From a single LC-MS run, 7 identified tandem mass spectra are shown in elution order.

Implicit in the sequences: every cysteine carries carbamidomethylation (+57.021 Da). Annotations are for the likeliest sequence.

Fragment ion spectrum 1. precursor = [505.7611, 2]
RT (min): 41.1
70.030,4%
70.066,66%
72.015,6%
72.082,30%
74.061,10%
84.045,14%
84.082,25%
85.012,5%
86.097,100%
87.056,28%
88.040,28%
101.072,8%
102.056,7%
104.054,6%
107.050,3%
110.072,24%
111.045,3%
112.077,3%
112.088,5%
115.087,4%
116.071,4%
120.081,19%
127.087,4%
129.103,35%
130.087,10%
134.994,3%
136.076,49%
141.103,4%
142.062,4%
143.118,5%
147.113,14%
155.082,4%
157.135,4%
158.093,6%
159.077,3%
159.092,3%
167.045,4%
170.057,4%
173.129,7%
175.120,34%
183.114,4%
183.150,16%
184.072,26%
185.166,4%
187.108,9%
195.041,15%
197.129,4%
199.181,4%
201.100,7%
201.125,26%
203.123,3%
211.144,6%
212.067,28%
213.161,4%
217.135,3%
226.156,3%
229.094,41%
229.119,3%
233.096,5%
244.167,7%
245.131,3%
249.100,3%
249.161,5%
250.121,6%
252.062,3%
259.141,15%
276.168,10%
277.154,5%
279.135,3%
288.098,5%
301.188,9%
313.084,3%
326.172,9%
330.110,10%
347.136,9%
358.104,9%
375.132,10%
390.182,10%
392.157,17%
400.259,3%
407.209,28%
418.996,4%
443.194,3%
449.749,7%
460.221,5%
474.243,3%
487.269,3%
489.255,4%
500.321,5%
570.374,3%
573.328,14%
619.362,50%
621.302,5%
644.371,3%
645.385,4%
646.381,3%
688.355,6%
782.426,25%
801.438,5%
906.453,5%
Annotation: 175.120 is y1 +R, 276.168 is y2 +T, 407.209 is y3 +M, 619.362 is y5 +LV, 782.426 is y6 +Y, 229.094 is b2 +NN, 392.157 is b3 +Y, 158.093 is y1-NH3, 259.141 is y2-NH3, 390.182 is y3-NH3, 489.255 is y4-NH3, 245.131 is y4-NH3^2, 212.067 is b2-NH3, 375.132 is b3-NH3, 87.056 is a1, 201.100 is a2, 185.166 is internal-LV-CO, 213.161 is internal-LV, 233.096 is internal-MT, 249.161 is internal-YL-CO, 277.154 is internal-YL, 72.082 is Imm-V, 74.061 is Imm-T, 86.097 is Imm-L/I, 104.054 is Imm-M, 112.088 is Imm-R-NH3, 136.076 is Imm-Y
Candidate sequences: {"NNYLVMTR": "99%"}
Error: +6.1 ppm
Protein: Lipocalin-like domain-containing protein (KsCSTR_01900, Q1PUW4)

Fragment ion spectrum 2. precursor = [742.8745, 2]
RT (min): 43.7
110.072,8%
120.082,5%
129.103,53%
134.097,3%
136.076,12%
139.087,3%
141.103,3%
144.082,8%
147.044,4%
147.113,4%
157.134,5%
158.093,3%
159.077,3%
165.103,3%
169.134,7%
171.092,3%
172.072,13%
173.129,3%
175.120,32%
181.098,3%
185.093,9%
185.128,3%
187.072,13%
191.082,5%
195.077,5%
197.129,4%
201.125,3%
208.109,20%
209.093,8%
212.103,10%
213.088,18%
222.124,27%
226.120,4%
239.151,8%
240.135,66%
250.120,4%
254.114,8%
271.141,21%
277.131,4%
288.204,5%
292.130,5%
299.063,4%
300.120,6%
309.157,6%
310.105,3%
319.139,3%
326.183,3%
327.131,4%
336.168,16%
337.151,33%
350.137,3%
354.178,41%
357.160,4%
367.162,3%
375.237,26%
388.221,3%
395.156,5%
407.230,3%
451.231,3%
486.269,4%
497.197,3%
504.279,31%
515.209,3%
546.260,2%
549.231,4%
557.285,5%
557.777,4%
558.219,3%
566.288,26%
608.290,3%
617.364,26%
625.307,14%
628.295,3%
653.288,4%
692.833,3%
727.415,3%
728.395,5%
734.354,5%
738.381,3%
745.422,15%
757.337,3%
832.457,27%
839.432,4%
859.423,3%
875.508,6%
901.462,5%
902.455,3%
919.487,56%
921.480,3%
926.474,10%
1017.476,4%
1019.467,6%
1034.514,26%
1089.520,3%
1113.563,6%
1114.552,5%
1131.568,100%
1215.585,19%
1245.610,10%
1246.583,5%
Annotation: 175.120 is y1 +R, 288.204 is y2 +L, 375.237 is y3 +S, 504.279 is y4 +E, 617.364 is y5 +I, 745.422 is y6 +Q, 832.457 is y7 +S, 919.487 is y8 +S, 1034.514 is y9 +D, 1131.568 is y10 +P, 566.288 is y10^2, 1245.610 is y11 +N, 240.135 is b2 +(pyro)-QK, 354.178 is b3 +N, 451.231 is b4 +P, 653.288 is b6 +DS, 158.093 is y1-NH3, 486.269 is y4-H2O, 727.415 is y6-H2O, 728.395 is y6-NH3, 902.455 is y8-NH3, 1113.563 is y10-H2O, 557.285 is y10-H2O^2, 557.777 is y10-NH3^2, 222.124 is b2-H2O, 336.168 is b3-H2O, 337.151 is b3-NH3, 549.231 is b5-NH3, 326.183 is a3, 734.354 is precursor-NH3^2, 173.129 is internal-SL-CO, 185.093 is internal-PD-CO, 201.125 is internal-SL, 212.103 is internal-NP, 213.088 is internal-PD, 300.120 is internal-PDS, 327.131 is internal-NPD, 515.209 is internal-PDSSQ, 628.295 is internal-PDSSQI
Candidate sequences: {"(pyro)-QKNPDSSQIESLR": "99%"}
Error: +5.2 ppm
Protein: Uncharacterized protein (KsCSTR_32160, Q1Q4S1)

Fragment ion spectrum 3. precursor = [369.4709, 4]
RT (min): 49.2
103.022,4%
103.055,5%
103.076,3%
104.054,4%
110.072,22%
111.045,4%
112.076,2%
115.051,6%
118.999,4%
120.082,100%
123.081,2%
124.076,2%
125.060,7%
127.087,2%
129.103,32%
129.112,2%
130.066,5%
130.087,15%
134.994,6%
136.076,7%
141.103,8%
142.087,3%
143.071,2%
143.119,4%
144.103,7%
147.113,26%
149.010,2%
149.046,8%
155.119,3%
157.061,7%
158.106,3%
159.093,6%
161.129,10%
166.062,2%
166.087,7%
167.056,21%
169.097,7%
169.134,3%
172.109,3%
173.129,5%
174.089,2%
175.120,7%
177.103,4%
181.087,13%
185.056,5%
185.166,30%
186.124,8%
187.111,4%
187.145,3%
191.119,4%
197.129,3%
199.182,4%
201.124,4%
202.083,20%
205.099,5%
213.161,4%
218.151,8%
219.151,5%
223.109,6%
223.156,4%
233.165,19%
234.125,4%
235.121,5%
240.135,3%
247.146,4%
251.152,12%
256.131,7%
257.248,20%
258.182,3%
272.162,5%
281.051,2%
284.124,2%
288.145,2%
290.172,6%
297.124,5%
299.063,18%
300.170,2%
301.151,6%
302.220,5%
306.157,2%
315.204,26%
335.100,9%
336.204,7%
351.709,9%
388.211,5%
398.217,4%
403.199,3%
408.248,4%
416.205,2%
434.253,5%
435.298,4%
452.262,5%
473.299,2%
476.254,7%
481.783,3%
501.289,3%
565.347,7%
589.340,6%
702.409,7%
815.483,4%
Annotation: 147.113 is y1 +K, 218.151 is y2 +A, 315.204 is y3 +P, 158.106 is y3^2, 452.262 is y4 +H, 565.347 is y5 +L, 702.409 is y6 +H, 351.709 is y6^2, 815.483 is y7 +L, 408.248 is y7^2, 481.783 is y8^2 +F, 213.161 is b2 +VI, 129.103 is y1-H2O, 130.087 is y1-NH3, 201.124 is y2-NH3, 434.253 is y4-H2O, 185.166 is a2, 301.151 is internal-SNV, 306.157 is internal-HPA, 388.211 is internal-HLH, 398.217 is internal-FLH, 110.072 is Imm-H, 120.082 is Imm-F
Candidate sequences: {"VISNVFLHLHPAK": "99%"}
Error: +6.0 ppm
Protein: Cytochrome b6-like protein (petB, Q1PYR7)

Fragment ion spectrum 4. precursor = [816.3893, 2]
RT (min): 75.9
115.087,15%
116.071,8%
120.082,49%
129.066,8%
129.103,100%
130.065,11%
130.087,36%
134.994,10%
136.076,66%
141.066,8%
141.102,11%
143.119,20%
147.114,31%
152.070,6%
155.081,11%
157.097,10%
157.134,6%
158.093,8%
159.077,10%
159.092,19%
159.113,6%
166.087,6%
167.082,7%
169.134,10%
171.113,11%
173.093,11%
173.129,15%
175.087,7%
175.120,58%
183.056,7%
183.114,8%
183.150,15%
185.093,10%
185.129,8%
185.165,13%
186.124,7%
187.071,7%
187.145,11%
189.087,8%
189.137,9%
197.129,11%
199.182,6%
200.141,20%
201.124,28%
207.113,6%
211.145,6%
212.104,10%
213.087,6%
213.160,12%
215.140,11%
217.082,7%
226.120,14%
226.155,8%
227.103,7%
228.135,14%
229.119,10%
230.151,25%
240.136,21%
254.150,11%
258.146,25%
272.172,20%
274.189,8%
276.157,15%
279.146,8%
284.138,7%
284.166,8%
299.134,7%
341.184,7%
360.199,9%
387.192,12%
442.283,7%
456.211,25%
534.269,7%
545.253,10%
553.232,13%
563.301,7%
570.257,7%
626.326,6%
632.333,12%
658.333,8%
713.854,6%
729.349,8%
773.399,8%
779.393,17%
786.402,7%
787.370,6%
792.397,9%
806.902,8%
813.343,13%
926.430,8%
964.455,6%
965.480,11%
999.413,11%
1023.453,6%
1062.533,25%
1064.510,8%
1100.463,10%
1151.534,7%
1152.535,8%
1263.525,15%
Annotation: 147.114 is y1 +K, 276.157 is y2 +E, 632.333 is y5 +NIE, 779.393 is y6 +F, 965.480 is y7 +W, 1062.533 is y8 +P, 240.136 is b2 +(pyro)-QK, 341.184 is b3 +T, 456.211 is b4 +D, 570.257 is b5 +N, 129.103 is y1-H2O, 130.087 is y1-NH3, 258.146 is y2-H2O, 387.192 is y3-H2O, 553.232 is b5-NH3, 545.253 is internal-NPWF, 120.082 is Imm-F, 159.092 is Imm-W
Candidate sequences: {"(pyro)-QKTDNPWFNIEEK": "99%"}
Error: +0.8 ppm

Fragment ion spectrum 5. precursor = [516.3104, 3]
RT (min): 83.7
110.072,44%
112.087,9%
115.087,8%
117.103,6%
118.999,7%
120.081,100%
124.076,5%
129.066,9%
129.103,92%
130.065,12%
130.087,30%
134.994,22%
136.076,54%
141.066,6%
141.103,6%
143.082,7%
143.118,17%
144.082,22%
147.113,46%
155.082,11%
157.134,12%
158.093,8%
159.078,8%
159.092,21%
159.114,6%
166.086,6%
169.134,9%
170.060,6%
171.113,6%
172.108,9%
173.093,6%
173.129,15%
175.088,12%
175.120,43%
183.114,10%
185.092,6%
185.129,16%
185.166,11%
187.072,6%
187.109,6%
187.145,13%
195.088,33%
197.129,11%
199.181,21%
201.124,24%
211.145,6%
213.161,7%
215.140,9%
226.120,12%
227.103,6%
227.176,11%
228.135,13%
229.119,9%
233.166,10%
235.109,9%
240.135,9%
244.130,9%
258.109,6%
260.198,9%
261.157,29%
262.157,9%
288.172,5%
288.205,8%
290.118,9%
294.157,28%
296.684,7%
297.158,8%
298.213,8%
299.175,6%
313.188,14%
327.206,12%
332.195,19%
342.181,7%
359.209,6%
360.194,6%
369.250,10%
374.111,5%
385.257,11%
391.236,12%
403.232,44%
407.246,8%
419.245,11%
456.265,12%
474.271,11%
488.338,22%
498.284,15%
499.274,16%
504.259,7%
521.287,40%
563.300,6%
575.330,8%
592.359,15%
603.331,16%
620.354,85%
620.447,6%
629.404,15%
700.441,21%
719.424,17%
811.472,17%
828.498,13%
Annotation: 147.113 is y1 +K, 261.157 is y2 +N, 332.195 is y3 +A, 403.232 is y4 +A, 629.404 is y6 +LI, 700.441 is y7 +A, 828.498 is y8 +Q, 195.088 is b2 +GH, 294.157 is b3 +V, 407.246 is b4 +L, 521.287 is b5 +N, 620.354 is b6 +V, 719.424 is b7 +V, 129.103 is y1-H2O, 130.087 is y1-NH3, 244.130 is y2-NH3, 811.472 is y8-NH3, 504.259 is b5-NH3, 603.331 is b6-NH3, 592.359 is a6, 298.213 is internal-ALI, 299.175 is internal-VQA, 313.188 is internal-NVV, 327.206 is internal-VLN, 369.250 is internal-ALIA, 110.072 is Imm-H
Candidate sequences: {"GHVLNVVQALIAANK": "99%"}
Error: +6.6 ppm
Protein: Flotillin-like protein FloA (floA, A0A6G7GWM8)

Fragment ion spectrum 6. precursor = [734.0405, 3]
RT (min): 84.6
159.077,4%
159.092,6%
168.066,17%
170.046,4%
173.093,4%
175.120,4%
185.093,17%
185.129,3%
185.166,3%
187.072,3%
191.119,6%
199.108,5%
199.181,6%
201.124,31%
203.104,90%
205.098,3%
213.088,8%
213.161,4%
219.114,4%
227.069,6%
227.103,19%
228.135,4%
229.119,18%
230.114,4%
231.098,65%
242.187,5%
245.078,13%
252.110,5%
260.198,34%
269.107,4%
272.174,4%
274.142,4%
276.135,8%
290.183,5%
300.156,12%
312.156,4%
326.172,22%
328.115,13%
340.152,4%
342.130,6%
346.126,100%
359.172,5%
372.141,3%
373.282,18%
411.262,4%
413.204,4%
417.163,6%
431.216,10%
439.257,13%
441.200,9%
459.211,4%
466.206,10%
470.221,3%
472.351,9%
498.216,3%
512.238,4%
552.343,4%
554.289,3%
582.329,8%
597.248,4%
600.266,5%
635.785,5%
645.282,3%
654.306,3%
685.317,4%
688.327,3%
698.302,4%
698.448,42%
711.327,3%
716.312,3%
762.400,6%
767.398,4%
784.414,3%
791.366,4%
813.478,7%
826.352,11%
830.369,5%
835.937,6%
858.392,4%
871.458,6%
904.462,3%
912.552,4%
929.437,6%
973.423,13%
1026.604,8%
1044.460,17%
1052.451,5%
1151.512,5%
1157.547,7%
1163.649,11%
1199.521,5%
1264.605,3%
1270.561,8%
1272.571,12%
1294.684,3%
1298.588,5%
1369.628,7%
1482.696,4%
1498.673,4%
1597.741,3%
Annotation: 260.198 is y2 +IK, 373.282 is y3 +I, 472.351 is y4 +V, 698.448 is y6 +PE, 813.478 is y7 +D, 912.552 is y8 +V, 1163.649 is y10 +HN, 582.329 is y10^2, 1294.684 is y11 +M, 762.400 is y14^2 +GAT, 835.937 is y15^2 +F, 871.458 is y16^2 +A, 231.098 is b2 +TE, 346.126 is b3 +D, 459.211 is b4 +I, 242.187 is y2-H2O, 213.088 is b2-H2O, 328.115 is b3-H2O, 441.200 is b4-H2O, 512.238 is b5-H2O, 1270.561 is b12-H2O, 635.785 is b12-H2O^2, 1369.628 is b13-H2O, 685.317 is b13-H2O^2, 791.366 is b15-H2O^2, 203.104 is a2, 431.216 is a4, 173.093 is internal-AT, 185.129 is internal-IA, 185.166 is internal-VI-CO, 191.119 is internal-AF-CO, 199.108 is internal-PE-CO, 201.124 is internal-DI-CO, 205.098 is internal-FG, 213.161 is internal-VI, 219.114 is internal-AF, 227.069 is internal-ED-H2O, 227.103 is internal-PE, 229.119 is internal-DI, 230.114 is internal-GAT, 245.078 is internal-ED, 252.110 is internal-HN, 269.107 is internal-MH, 276.135 is internal-AFG, 300.156 is internal-DIA, 312.156 is internal-VDP, 326.172 is internal-PEV, 342.130 is internal-DPE, 439.257 is internal-PEVI, 466.206 is internal-HNVD, 552.343 is internal-PEVII
Candidate sequences: {"TEDIAFGATMHNVDPEVIIK": "99%"}
Error: +5.2 ppm

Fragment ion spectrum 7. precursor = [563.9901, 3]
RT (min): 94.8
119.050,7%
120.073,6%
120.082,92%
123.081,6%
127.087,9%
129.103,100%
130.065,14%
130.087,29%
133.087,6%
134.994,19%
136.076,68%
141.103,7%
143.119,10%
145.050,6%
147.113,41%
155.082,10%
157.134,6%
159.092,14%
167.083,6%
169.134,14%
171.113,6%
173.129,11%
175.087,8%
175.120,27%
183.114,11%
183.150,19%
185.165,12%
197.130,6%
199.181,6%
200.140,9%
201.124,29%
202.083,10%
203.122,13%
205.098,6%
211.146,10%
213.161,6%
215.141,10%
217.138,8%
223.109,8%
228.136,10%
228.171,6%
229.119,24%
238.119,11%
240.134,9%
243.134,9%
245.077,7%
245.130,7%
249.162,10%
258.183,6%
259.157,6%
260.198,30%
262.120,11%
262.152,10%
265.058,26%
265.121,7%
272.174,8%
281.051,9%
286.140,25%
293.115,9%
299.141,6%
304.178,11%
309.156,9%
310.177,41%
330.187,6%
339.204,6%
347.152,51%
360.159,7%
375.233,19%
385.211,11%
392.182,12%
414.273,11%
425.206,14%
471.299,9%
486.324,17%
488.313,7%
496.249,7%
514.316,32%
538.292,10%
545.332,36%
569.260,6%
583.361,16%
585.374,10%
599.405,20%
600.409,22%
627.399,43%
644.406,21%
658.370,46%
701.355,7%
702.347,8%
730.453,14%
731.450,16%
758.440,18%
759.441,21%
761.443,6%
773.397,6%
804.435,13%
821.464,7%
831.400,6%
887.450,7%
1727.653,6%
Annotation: 147.113 is y1 +K, 260.198 is y2 +L, 488.313 is y4 +LD, 545.332 is y5 +G, 644.406 is y6 +V, 228.171 is b2 +VK, 375.233 is b3 +F, 804.435 is b7, 658.370 is b12^2, 129.103 is y1-H2O, 130.087 is y1-NH3, 211.146 is b2-NH3, 286.140 is internal-EVG, 385.211 is internal-VGLD, 120.082 is Imm-F
Candidate sequences: {"VKFNISDLEVGLDLK": "99%"}
Error: +8.0 ppm
Likely interfering peptide: RFPLLMVEYIDYK [z=3] - 304.178 is b2, 310.177 is y2, 425.206 is y3, 514.316 is b4, 538.292 is y4, 627.399 is b5, 701.355 is y5, 758.440 is b6

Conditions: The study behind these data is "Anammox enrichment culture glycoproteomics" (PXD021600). The study covers Candidatus Kuenenia stuttgartensis and Candidatus Brocadia sapporoensis. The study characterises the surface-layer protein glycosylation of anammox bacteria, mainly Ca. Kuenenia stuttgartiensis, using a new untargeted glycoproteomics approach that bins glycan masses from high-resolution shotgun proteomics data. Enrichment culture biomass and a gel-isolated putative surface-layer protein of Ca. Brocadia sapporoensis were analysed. Conditions of this sample: material: enrichment culture biomass. Proteins were proteolysed with trypsin. Fragmentation was carried out by HCD, with Q Exactive as the instrument.